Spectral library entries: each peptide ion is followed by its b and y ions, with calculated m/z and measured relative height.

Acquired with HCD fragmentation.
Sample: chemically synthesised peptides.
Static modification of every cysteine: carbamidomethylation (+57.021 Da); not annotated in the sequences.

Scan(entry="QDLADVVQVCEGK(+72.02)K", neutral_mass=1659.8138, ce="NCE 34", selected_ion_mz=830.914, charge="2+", peaks=[(147.113,39,"y1"),(244.093,100,"b2"),(347.229,23,"y2"),(357.177,66,"b3"),(404.250,66,"y3"),(428.214,15,"b4"),(533.293,34,"y4"),(543.241,17,"b5"),(642.309,8,"b6")])

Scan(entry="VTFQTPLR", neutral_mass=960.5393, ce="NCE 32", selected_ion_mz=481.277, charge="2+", peaks=[(175.119,24,"y1"),(201.123,49,"b2"),(288.203,3,"y2"),(307.685,2,"y5 2+"),(381.219,4,"y6 2+"),(385.256,28,"y3"),(431.743,1,"y7 2+"),(486.303,59,"y4"),(577.298,3,"b5"),(614.362,65,"y5"),(674.351,1,"b6"),(761.430,100,"y6"),(787.435,3,"b7"),(862.478,53,"y7")])

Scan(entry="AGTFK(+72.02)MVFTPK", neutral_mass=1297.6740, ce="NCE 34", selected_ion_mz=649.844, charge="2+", peaks=[(129.066,6,"b2"),(147.113,20,"y1"),(230.114,17,"b3"),(244.166,100,"y2"),(345.213,39,"y3"),(461.757,4,"y7 2+"),(492.282,17,"y4"),(535.291,7,"y8 2+"),(577.298,4,"b5"),(591.350,16,"y5"),(722.391,61,"y6"),(922.507,51,"y7"),(1069.575,22,"y8"),(1170.623,3,"y9")])

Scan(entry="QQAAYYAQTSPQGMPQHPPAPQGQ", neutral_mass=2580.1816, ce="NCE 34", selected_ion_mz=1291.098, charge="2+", peaks=[(429.209,21,"y4"),(694.352,100,"y7"),(831.411,13,"y8"),(1056.522,55,"y10"),(1244.584,10,"y12"),(1469.695,32,"y14"),(1556.727,12,"y15")])

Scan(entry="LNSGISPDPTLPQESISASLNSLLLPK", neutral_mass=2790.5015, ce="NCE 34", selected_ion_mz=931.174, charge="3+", peaks=[(147.113,21,"y1"),(228.134,24,"b2"),(244.166,15,"y2"),(315.166,26,"b3"),(372.188,100,"b4"),(485.272,48,"b5"),(572.304,30,"b6")])

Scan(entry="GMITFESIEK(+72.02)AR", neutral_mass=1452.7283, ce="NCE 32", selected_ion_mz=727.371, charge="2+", peaks=[(175.119,48,"y1"),(189.069,68,"b2"),(246.156,14,"y2"),(302.153,27,"b3"),(403.201,27,"b4"),(446.272,23,"y3"),(526.275,2,"y8 2+"),(550.269,4,"b5"),(575.315,63,"y4"),(576.798,4,"y9 2+"),(633.340,1,"y10 2+"),(679.312,1,"b6"),(688.399,33,"y5"),(766.344,2,"b7"),(775.431,85,"y6"),(879.428,1,"b8"),(904.473,100,"y7"),(1008.471,1,"b9"),(1051.542,89,"y8"),(1152.589,90,"y9"),(1265.674,12,"y10")])

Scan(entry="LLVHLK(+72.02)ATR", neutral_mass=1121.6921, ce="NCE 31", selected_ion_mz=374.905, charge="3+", peaks=[(175.119,10,"y1"),(227.175,7,"b2"),(232.155,1,"b4 2+"),(274.164,1,"y4 2+"),(276.167,4,"y2"),(288.697,1,"b5 2+"),(326.244,1,"b3"),(330.706,2,"y5 2+"),(347.204,12,"y3"),(388.755,1,"b6 2+"),(399.235,100,"y6 2+"),(424.274,1,"b7 2+"),(448.769,58,"y7 2+"),(463.303,4,"b4"),(474.797,1,"b8 2+"),(505.311,42,"y8 2+"),(547.320,28,"y4"),(576.387,1,"b5"),(660.404,54,"y5"),(776.503,1,"b6"),(797.463,18,"y6"),(847.540,1,"b7"),(896.531,1,"y7")])

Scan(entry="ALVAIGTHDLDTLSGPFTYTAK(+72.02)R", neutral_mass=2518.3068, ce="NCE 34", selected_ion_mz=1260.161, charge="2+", peaks=[(175.119,61,"y1"),(185.128,50,"b2"),(284.197,100,"b3"),(355.234,79,"b4"),(375.235,12,"y2"),(446.272,17,"y3"),(525.340,9,"b6"),(547.320,19,"y4"),(626.387,7,"b7"),(710.383,19,"y5"),(811.431,16,"y6"),(878.473,31,"b9"),(947.471,18,"y16 2+"),(958.499,7,"y7"),(991.557,11,"b10"),(1026.505,8,"y18 2+"),(1055.552,35,"y8"),(1083.047,9,"y19 2+"),(1106.584,29,"b11"),(1112.573,66,"y9"),(1118.566,14,"y20 2+"),(1199.605,96,"y10"),(1312.690,38,"y11"),(1320.716,9,"b13"),(1413.737,93,"y12"),(1528.764,58,"y13"),(1641.848,51,"y14"),(1756.875,49,"y15"),(1893.934,24,"y16"),(1994.982,10,"y17")])

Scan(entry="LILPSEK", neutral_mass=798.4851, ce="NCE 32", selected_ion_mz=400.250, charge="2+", peaks=[(147.113,38,"y1"),(227.175,50,"b2"),(230.624,2,"y4 2+"),(276.155,7,"y2"),(287.166,7,"y5 2+"),(340.259,1,"b3"),(363.187,14,"y3"),(460.240,70,"y4"),(573.324,100,"y5"),(686.408,15,"y6")])

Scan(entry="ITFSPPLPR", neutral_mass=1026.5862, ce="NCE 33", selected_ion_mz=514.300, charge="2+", peaks=[(175.119,25,"y1"),(215.139,50,"b2"),(241.658,6,"y4 2+"),(272.172,8,"y2"),(290.184,57,"y5 2+"),(333.700,3,"y6 2+"),(482.309,36,"y4"),(579.361,98,"y5"),(666.393,69,"y6"),(813.462,100,"y7"),(914.509,39,"y8")])

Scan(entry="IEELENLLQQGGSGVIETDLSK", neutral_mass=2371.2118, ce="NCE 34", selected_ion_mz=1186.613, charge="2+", peaks=[(147.113,35,"y1"),(234.145,43,"y2"),(243.134,91,"b2"),(347.229,54,"y3"),(372.177,95,"b3"),(462.256,23,"y4"),(563.304,71,"y5"),(614.303,25,"b5"),(692.346,95,"y6"),(728.346,58,"b6"),(805.430,59,"y7"),(841.430,53,"b7"),(1105.573,24,"y11"),(1162.595,100,"y12"),(1531.796,67,"y15")])

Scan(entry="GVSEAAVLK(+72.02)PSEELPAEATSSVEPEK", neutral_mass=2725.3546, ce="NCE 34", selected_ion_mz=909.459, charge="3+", peaks=[(147.113,24,"y1"),(157.097,17,"b2"),(187.108,10,"y3 2+"),(244.129,14,"b3"),(373.208,68,"y3"),(515.246,28,"b6"),(614.314,25,"b7"),(622.804,17,"y12 2+"),(688.351,19,"y6"),(727.398,13,"b8"),(775.383,20,"y7"),(876.431,17,"y8"),(890.452,50,"b17 2+"),(927.515,16,"b9"),(947.468,29,"y9"),(1076.511,31,"y10"),(1106.565,13,"y20 2+"),(1147.548,28,"y11"),(1244.600,100,"y12")])

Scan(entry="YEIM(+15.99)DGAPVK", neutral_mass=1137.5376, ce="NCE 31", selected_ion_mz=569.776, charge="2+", peaks=[(147.113,37,"y1"),(246.181,4,"y2"),(293.113,100,"b2"),(343.234,60,"y3"),(367.181,6,"y7 2+"),(406.197,6,"b3"),(414.271,2,"y4"),(423.723,20,"y8 2+"),(471.293,28,"y5"),(586.320,37,"y6"),(668.260,1,"b5"),(733.355,40,"y7"),(796.318,1,"b7"),(846.439,65,"y8"),(975.482,20,"y9")])